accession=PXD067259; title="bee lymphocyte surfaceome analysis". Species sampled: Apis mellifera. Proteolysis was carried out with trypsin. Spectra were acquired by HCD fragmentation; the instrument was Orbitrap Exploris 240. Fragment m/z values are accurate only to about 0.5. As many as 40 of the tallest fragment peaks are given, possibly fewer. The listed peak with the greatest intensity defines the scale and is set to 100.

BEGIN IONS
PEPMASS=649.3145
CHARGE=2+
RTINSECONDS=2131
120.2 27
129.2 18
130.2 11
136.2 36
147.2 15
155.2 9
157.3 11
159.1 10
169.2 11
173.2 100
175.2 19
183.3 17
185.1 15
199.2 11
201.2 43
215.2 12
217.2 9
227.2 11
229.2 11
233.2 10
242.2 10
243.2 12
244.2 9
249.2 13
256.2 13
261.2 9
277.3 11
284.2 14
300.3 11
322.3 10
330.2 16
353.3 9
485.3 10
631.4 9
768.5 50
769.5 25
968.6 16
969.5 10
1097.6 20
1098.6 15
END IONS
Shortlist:
#1 SIEAEPWYFR (99%)
Theoretical neutral mass: 1296.6139 Da | Error: +0.4 ppm | Intensity explained: 62% | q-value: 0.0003 | Order not fixed by the main ion series: S1-I2, A4-E5, P6-W7
Peaks accounted for:
ion	m/z
imm(F)	120.2
imm(Y)	136.2
y(1)-H2O	157.3
imm(W)	159.1
a(2)	173.2
y(1)	175.2
b(2)-H2O	183.3
b(2)	201.2
y(2)	322.3
b(3)	330.2
y(3)	485.3
y(5)	768.5
y(5) 13C	769.5
y(7)	968.6
y(7) 13C	969.5
y(8)	1097.6
y(8) 13C	1098.6